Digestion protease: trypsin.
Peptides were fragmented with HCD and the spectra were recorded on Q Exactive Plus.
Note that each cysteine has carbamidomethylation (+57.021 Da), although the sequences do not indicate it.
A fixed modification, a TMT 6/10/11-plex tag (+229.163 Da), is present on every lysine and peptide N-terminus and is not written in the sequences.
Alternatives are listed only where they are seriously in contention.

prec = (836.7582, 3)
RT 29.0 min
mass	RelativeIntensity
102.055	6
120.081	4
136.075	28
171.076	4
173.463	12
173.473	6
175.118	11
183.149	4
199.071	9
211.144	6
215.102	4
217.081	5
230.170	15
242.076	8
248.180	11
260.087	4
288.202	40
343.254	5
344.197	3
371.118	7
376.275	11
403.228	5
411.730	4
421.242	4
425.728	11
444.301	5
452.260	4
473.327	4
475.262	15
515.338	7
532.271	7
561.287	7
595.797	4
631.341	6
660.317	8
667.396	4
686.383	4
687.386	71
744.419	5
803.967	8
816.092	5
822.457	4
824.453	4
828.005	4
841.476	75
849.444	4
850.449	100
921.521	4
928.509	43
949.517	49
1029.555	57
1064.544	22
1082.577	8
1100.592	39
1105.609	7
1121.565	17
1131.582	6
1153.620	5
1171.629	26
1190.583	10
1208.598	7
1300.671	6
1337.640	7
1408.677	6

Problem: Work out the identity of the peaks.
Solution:
| m/z | ion |
|---|---|
| 175.118 | y1 |
| 288.202 | y2 |
| 403.228 | y3 |
| 532.271 | y4 |
| 631.341 | y5 |
| 744.419 | y6 |
| 841.476 | y7 |
| 421.242 | y7²⁺ |
| 928.509 | y8 |
| 1029.555 | y9 |
| 1100.592 | y10 |
| 1171.629 | y11 |
| 1300.671 | y12 |
| 343.254 | b1 |
| 444.301 | b2 |
| 515.338 | b3 |
| 687.386 | b5 |
| 850.449 | b6 |
| 949.517 | b7 |
| 1064.544 | b8 |
| 1121.565 | b9 |
| 1208.598 | b10 |
| 1337.640 | b11 |
| 1408.677 | b12 |
| 824.453 | y7-NH3 |
| 1082.577 | y10-H2O |
| 1153.620 | y11-H2O |
| 1190.583 | b10-H2O |
| 822.457 | a6 |
| 921.521 | a7 |
| 183.149 | internal-PL-CO |
| 199.071 | internal-SE-H2O |
| 211.144 | internal-PL |
| 215.102 | internal-VD |
| 217.081 | internal-SE |
| 242.076 | internal-DGS-H2O |
| 260.087 | internal-DGS |
| 102.055 | immonium E |
| 136.075 | immonium Y |
| 230.170 | intact tag |

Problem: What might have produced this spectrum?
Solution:
  LTAGDYVDGSEAATSPLVEDLR | 99%

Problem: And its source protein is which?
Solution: 2-methylcitrate dehydratase-like protein (CTHT_0013170, G0S1D1, Chaetomium thermophilum), residues 435 to 456.